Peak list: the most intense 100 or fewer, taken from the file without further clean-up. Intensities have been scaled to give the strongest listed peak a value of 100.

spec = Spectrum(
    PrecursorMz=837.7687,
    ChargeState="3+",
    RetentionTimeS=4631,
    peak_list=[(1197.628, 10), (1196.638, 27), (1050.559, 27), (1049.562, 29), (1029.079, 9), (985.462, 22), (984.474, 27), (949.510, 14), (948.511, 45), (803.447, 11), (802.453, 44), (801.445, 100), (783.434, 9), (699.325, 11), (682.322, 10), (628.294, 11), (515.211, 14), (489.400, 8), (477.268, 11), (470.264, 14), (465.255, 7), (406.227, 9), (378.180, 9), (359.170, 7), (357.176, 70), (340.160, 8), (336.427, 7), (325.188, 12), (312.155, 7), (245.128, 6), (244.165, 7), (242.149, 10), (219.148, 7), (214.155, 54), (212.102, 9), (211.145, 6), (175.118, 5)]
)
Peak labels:
211.145,int. LP
212.102,int. PN
214.155,a2
242.149,b2
245.128,int. FP
325.188,int. PNI
357.176,b3
359.170,int. FPN
406.227,y4
470.264,b4
477.268,y5
515.211,int. PSSGEG
783.434,y8-H2O
801.445,y8
802.453,y8 isotope
948.511,y9
949.510,y9 isotope
984.474,b10
1049.562,y10
1050.559,y10 isotope
1196.638,y11
Match: [+57.0215]-ALDLPSSGEGLAFFTFPNIASATK (confidence 40%); anything else (confidence 60%)

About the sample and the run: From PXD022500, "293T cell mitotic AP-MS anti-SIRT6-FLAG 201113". Sampled organism(s): Homo sapiens. Recorded for this sample: strain: HEK293T; material: cells; treatment: paclitaxel (mitotic arrest); time: mitosis; medium: DMEM with 10% fetal bovine serum; extract: anti-FLAG immunoprecipitation, in-gel digest. Digestion protease: trypsin. The measurements used Q Exactive HF as the mass spectrometer and HCD for fragmentation.